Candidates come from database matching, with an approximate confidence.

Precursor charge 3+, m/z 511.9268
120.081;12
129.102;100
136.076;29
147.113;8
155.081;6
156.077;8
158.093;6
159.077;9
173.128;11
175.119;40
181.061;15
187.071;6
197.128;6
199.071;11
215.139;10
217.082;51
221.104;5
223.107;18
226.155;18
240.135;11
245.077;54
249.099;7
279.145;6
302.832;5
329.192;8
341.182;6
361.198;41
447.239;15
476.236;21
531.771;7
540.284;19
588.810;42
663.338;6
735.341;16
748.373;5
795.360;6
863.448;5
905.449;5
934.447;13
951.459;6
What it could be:
1. DELPKGEEAAYRR (0.90)
Modified residues: none
Chemical formula: C65H104N20O23
Precursor error: +0.2 ppm
Share of listed intensity explained: 47%
Observed mass: 1532.759 Da
Stretches of unproven order: D1-E2, G6-R12
Annotation:
- 136.076: imm. Y
- 158.093: y_1-NH3
- 159.077: internal GE-CO
- 175.119: y_1
- 187.071: internal GE
- 217.082: a_2
- 226.155: internal PK
- 245.077: b_2
- 476.236: y_8++
- 531.771: y_9-NH3++
- 540.284: y_9++
- 588.810: y_10++
- 748.373: y_6-NH3
- 951.459: y_8

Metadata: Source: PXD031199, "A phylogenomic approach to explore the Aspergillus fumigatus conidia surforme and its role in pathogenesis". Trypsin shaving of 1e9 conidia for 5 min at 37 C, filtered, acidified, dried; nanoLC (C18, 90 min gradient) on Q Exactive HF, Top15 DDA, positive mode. Experimental condition: material: conidial surface peptides (trypsin shaving); medium: potato dextrose agar. Digestion: trypsin. Analysis was carried out on Q Exactive HF.